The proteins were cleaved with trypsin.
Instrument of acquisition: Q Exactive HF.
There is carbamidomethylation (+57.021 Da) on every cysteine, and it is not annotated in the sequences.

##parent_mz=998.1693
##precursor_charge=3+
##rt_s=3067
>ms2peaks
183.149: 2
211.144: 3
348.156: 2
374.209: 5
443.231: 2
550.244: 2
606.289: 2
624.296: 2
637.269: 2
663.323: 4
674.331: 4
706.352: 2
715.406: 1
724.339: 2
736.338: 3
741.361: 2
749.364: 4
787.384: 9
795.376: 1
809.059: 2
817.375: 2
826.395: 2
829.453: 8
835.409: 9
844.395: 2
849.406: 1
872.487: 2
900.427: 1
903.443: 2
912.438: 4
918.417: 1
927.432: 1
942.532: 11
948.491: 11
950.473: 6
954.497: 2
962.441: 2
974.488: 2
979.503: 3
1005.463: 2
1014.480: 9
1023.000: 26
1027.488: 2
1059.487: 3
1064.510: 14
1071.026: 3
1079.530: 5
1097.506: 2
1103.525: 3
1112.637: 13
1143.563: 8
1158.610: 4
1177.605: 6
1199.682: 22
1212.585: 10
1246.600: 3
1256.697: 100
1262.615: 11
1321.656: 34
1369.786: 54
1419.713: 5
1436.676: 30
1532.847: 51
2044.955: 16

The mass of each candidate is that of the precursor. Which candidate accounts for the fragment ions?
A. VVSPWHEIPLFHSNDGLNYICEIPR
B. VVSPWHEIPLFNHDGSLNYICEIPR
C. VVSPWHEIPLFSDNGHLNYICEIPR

B = VVSPWHEIPLFNHDGSLNYICEIPR.

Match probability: 99%
Fragment matches:
y(11)	1321.656
y(12)	1436.676
y(17)++	1023.000
y(17)	2044.955
y(8)	1064.510
b(8)	948.491
y(20)++	1212.585
y(13)++	787.384
b(7)	835.409
y(17)-NH3++	1014.480
y(9)	1177.605
y(7)	950.473
y(18)++	1079.530
int. PWHEI	663.323
y(5)	674.331
b(10)	1158.610
b(19)++	1103.525
y(18)-NH3++	1071.026
y(16)++	974.488
y(10)-NH3++	624.296
y(14)++	844.395
int. PLFNHD	724.339
Likely co-fragmented peptide: SYPIYIGSGLLNQGELIR/2 at m/z 997.04, with b(3) 348.156, y(6) 715.406, y(7) 829.453, y(8) 942.532, y(10) 1112.637, y(12) 1256.697, y(14) 1532.847